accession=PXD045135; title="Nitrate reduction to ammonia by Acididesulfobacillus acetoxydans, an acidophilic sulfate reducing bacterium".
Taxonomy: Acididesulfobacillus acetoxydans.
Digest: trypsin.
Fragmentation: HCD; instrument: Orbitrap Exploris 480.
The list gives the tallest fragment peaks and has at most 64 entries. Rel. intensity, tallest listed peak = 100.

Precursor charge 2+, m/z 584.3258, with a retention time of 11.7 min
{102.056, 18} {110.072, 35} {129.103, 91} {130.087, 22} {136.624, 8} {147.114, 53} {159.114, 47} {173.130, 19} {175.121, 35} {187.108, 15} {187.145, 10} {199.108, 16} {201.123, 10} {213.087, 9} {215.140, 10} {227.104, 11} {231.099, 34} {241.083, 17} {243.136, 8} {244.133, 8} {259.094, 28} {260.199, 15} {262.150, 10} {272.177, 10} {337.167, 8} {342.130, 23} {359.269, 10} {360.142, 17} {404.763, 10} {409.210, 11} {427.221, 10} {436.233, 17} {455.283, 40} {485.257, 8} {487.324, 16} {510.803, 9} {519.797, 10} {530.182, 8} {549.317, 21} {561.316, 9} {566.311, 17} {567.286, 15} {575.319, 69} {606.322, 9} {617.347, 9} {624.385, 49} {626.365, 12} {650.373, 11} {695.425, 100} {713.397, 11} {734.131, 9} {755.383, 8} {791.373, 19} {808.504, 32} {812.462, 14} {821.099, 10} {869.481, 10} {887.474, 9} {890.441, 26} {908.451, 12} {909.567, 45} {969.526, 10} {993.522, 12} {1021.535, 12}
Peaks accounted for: y(1) = 147.11 | y(2) = 260.20 | y(3) = 359.27 | y(4) = 487.32 | y(5) = 624.39 | y(6) = 695.43 | y(7) = 808.50 | y(7)²⁺ = 404.76 | y(8) = 909.57 | y(8)²⁺ = 455.28 | y(9)²⁺ = 519.80 | b(2) = 259.09 | b(3) = 360.14 | b(8) = 908.45 | b(9) = 1021.54 | y(1)-H2O = 129.10 | y(1)-NH3 = 130.09 | y(9)-H2O²⁺ = 510.80 | b(2)-H2O = 241.08 | b(3)-H2O = 342.13 | b(7)-H2O = 791.37 | b(8)-H2O = 890.44 | a(1) = 102.06 | a(2) = 231.10 | prec-H2O²⁺ = 575.32 | internal TI-CO = 187.15 | internal TI = 215.14 | internal AHQV = 436.23 | Imm-H = 110.07
Match: EETIAHQVLK - 0.99
Theoretical neutral mass: 1166.6295 Da
Share of listed intensity explained: 65%
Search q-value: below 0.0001
Organism: Acididesulfobacillus acetoxydans
Precursor neutral mass: 1166.637 Da